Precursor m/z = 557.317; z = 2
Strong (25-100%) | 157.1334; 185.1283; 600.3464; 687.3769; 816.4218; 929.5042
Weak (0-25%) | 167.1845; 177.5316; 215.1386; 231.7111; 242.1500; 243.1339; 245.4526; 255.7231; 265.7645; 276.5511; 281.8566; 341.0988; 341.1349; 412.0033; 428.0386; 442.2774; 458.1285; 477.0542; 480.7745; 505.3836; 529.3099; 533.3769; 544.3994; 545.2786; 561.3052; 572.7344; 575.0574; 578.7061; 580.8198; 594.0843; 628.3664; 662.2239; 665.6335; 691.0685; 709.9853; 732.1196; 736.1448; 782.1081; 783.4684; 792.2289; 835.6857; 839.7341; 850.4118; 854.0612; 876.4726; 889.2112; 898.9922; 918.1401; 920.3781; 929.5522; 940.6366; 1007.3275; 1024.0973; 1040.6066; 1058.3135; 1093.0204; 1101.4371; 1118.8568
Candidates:
  ALLESASPGLR (secure)
Molecular formula: C48H84N14O16
Explained intensity: 38%
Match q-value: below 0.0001
From protein: TIR domain-containing protein (CHLRE_12g557503v5, A0A2K3D753)
Location: 260-270
Protein's organism: Chlamydomonas reinhardtii
Marked peaks: 442.2774 y4; 529.3099 y5; 600.3464 y6; 687.3769 y7; 816.4218 y8; 929.5042 y9; 185.1283 b2; 157.1334 a2

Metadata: The sample was obtained from Chlamydomonas reinhardtii. Conditions of this sample: material: soluble secretome of mating gametes; extract: SDS-PAGE gel slice, tryptic digest. Digestion: trypsin. Source instrument: Orbitrap Fusion.